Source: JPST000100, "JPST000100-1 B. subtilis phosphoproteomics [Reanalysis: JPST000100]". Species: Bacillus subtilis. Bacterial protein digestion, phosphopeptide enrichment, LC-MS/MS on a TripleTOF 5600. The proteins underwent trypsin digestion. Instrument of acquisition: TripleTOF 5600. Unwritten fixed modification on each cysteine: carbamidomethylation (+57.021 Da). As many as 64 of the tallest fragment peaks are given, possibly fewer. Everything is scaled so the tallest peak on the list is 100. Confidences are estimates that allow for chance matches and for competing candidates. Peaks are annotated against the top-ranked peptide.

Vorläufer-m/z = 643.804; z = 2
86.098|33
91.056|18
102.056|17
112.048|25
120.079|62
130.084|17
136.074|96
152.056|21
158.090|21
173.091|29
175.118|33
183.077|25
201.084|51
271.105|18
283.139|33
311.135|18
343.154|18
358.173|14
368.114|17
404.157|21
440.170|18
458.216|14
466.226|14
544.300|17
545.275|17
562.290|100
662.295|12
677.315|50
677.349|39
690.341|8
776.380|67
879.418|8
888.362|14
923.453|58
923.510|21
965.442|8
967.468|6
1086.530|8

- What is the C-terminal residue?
  R = arginine.

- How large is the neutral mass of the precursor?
  M = (m/z − 1.00728) × 2 = 1285.593 Da.

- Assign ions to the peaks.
  a1 at 102.056, imm. F at 120.079, imm. Y at 136.074, y1-NH3 at 158.090, a2 at 173.091, y1 at 175.118, b2-H2O at 183.077, b2 at 201.084, int. YF at 311.135, y5-NH3 at 545.275, y5 at 562.290, y6 at 677.315, y7 at 776.380, y8 at 923.453, y9 at 1086.530

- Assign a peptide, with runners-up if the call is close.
  EAYFVDSNSVR, confident

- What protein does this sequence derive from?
  Dihydrolipoyl dehydrogenase (pdhD, P21880), residues 118 to 128.